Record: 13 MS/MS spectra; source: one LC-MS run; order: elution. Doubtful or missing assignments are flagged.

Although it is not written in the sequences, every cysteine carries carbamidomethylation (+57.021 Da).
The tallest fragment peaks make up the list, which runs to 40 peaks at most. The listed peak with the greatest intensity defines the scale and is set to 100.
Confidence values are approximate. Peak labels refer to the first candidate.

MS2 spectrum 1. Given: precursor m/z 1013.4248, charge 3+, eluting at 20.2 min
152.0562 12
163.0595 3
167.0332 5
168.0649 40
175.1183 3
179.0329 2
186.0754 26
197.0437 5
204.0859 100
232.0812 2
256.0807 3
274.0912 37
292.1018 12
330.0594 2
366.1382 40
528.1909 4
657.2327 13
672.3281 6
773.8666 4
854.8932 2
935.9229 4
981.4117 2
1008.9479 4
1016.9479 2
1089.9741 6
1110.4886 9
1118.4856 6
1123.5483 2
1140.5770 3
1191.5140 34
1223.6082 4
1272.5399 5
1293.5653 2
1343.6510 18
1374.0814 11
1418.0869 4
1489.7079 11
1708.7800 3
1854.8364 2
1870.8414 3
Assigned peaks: none
Match: no peptide assigned

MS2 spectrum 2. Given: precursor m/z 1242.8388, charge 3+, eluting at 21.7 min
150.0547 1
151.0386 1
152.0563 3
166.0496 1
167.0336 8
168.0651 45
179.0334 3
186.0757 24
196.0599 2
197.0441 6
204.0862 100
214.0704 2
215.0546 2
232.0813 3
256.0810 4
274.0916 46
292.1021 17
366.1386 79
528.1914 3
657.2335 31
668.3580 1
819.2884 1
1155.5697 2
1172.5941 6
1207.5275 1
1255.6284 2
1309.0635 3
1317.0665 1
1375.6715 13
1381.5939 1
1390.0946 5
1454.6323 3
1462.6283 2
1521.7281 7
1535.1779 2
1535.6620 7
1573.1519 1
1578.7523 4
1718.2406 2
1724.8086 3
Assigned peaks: none
Match: no peptide assigned

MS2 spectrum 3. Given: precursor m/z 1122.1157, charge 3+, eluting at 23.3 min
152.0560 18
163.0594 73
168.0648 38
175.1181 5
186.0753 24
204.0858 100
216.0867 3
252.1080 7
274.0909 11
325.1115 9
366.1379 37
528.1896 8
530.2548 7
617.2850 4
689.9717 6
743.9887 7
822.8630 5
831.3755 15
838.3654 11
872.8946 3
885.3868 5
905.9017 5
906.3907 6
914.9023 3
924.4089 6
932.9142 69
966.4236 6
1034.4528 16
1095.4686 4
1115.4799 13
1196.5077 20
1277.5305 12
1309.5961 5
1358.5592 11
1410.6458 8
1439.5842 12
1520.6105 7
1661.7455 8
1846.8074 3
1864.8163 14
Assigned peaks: {"ox HexNAc-2H2O": 168.06, "y1": 175.12, "ox HexNAc-H2O": 186.08, "ox HexNAc": 204.09, "b2": 252.11, "ox HexHexNAc": 366.14, "ox Hex2HexNAc": 528.19, "Y2^3": 689.97, "Y3^3": 743.99, "Y0^2": 831.38, "y6": 838.37, "Y1^2": 932.91, "y7": 966.42, "y8": 1095.47, "Y3^2": 1115.48, "y9": 1196.51, "Y5^2": 1277.53, "y10": 1309.60, "y11": 1410.65, "Y0": 1661.75, "Y1": 1864.82}
Match: NHTITEQPMCFQR, glycosylated (about 1703 Da of glycan, composition uncertain)
How sure: 90%

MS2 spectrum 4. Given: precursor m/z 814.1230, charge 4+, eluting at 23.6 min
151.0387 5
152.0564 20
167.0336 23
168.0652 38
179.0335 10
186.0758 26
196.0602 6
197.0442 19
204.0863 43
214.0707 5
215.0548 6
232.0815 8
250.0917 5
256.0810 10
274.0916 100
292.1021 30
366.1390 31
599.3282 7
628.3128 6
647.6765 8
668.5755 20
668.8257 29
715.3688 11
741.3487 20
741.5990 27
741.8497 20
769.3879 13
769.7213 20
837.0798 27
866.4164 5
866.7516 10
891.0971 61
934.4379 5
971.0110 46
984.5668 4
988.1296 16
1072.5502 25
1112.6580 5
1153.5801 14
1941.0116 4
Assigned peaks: none
Match: unknown

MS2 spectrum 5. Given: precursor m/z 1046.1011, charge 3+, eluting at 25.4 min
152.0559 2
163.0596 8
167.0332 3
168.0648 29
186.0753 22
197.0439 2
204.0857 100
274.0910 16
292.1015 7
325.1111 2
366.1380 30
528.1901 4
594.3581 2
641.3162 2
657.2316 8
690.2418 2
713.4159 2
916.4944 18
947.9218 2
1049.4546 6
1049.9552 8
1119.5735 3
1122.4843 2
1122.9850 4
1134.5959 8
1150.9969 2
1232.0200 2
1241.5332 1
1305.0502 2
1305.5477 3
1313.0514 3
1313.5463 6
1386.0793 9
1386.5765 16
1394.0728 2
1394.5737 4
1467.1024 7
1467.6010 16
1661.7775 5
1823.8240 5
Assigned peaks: none
Match: none found

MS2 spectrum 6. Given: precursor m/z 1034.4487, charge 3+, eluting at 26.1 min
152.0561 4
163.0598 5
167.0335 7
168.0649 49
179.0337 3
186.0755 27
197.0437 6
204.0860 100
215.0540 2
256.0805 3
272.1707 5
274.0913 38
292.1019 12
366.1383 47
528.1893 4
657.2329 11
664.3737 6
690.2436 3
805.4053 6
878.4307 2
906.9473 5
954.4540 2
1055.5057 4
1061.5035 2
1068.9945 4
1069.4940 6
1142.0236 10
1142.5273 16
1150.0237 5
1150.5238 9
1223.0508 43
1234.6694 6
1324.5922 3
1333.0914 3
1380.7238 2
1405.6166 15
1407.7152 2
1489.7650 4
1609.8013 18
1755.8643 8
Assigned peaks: none
Match: no peptide assigned

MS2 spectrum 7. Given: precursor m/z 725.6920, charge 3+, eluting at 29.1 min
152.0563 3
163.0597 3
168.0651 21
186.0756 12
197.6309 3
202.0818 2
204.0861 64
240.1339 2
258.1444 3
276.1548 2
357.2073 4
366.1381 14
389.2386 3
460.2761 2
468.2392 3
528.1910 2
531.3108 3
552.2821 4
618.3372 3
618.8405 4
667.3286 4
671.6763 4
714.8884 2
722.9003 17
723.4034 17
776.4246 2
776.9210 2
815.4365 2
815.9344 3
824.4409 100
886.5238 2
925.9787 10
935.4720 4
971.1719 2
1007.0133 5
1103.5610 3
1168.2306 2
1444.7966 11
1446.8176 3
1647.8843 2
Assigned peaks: {"ox HexNAc-2H2O": 168.07, "ox HexNAc-H2O": 186.08, "b2": 202.08, "ox HexNAc": 204.09, "y2-H2O": 258.14, "y2": 276.15, "ox HexHexNAc": 366.14, "y3": 389.24, "y4": 460.28, "ox Hex2HexNAc": 528.19, "y5": 531.31, "Y3^3": 671.68, "Y0^2": 722.90, "Y0^2+i": 723.40, "Y1^2": 824.44, "y8": 886.52, "Y2^2": 925.98, "Y3^2": 1007.01, "Y0": 1444.80, "Y1": 1647.88}
Match: N[Glycan:HexNAc2Hex2]STKQEILAALEK
How sure: 90%

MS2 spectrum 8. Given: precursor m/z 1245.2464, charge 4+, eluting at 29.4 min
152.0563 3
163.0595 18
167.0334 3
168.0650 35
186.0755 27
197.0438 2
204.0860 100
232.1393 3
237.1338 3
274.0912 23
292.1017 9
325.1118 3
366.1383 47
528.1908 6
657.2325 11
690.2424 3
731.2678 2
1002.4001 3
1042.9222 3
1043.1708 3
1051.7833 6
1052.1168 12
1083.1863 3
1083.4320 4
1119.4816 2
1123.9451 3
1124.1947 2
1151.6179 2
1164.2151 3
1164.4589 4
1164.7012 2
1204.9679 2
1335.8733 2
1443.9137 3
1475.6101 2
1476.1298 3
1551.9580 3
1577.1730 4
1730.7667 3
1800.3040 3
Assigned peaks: none
Match: no confident match

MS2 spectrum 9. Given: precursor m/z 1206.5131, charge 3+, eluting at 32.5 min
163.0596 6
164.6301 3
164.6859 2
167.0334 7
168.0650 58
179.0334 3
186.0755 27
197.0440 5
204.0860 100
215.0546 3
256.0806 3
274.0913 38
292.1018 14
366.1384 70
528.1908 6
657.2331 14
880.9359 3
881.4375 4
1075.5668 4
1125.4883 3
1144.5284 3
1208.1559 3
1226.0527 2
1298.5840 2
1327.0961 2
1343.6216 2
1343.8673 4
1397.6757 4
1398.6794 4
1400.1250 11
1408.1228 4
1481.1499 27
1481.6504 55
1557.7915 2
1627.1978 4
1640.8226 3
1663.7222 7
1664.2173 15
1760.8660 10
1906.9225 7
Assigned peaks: none
Match: no reliable match

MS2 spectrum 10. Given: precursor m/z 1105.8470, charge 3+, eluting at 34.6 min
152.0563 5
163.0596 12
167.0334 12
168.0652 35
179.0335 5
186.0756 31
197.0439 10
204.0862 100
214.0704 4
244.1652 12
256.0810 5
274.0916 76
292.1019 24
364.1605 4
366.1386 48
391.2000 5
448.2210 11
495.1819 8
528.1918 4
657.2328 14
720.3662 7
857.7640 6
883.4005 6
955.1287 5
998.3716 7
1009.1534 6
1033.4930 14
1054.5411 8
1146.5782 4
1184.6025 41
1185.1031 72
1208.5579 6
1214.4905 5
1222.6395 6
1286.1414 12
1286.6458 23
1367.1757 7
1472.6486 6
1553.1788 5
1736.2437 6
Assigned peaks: none
Match: unidentified

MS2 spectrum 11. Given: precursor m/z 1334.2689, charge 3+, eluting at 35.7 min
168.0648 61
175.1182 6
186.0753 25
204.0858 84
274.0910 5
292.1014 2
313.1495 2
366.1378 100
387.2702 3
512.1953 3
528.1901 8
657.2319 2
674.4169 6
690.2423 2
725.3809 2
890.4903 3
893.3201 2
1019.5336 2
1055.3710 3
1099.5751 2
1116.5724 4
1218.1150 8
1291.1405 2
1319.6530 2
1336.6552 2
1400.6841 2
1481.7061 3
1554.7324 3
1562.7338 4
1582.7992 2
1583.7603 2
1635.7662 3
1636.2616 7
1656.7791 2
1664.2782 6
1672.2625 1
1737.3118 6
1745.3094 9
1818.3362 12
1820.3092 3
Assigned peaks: {"ox HexNAc-2H2O": 168.06, "y1": 175.12, "ox HexNAc-H2O": 186.08, "ox HexNAc": 204.09, "int. PTN": 313.15, "ox HexHexNAc": 366.14, "y3": 387.27, "ox HexHexNAcFuc": 512.20, "ox Hex2HexNAc": 528.19, "y6": 674.42, "b7": 725.38, "y8": 890.49, "y9": 1019.53, "b10": 1099.58, "Y1^2": 1218.12, "Y1+Fuc^2": 1291.14, "Y2^2": 1319.65, "Y3^2": 1400.68, "Y4^2": 1481.71, "Y5^2": 1562.73}
Match: LDAPTNLQFVNETDSTVLVR carrying about 1769 Da of N-glycan of unsettled composition
How sure: 90%

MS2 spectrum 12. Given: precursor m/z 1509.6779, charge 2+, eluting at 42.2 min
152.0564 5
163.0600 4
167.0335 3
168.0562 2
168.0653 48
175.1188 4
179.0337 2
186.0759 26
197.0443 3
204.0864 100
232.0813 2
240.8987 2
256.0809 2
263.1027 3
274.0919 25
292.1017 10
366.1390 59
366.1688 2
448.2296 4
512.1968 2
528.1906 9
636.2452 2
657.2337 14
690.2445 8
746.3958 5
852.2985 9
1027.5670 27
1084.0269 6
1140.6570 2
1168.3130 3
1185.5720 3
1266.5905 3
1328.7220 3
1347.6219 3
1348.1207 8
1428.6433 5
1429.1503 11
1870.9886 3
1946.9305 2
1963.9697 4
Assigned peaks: {"ox HexNAc-2H2O": 168.07, "y1": 175.12, "ox HexNAc-H2O": 186.08, "ox HexNAc": 204.09, "b2": 263.10, "ox HexHexNAc": 366.14, "y3": 448.23, "ox Hex2HexNAc": 528.19, "b5": 636.25, "y6": 746.40, "y9": 1027.57, "Y1^2": 1084.03, "y10": 1140.66, "Y2^2": 1185.57, "Y3^2": 1266.59, "y12": 1328.72, "Y4^2": 1347.62, "Y4^2+i": 1348.12, "Y5^2": 1428.64, "Y5^2+i": 1429.15, "Y0": 1963.97}
Match: DFVNCSTLPALNLASWR with an N-glycan of about 1054 Da, composition not settled
How sure: 90%

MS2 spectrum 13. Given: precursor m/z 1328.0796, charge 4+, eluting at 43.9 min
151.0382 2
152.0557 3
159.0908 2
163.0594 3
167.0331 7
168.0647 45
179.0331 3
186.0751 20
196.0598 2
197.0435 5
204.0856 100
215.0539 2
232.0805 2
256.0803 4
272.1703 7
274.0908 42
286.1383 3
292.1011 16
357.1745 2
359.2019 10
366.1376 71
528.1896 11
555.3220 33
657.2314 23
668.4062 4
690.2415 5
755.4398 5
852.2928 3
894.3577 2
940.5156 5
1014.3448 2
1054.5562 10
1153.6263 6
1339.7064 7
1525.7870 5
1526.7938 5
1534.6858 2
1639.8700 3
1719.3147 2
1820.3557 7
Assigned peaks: none
Match: unidentified

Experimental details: Proteins digested either in solution (ISD) or by protein aggregation capture (PAC); optional plasma pretreatments coded SMSC and RPR; LC-MS/MS proteomics. Proteins were cut into peptides with trypsin. These are HCD spectra.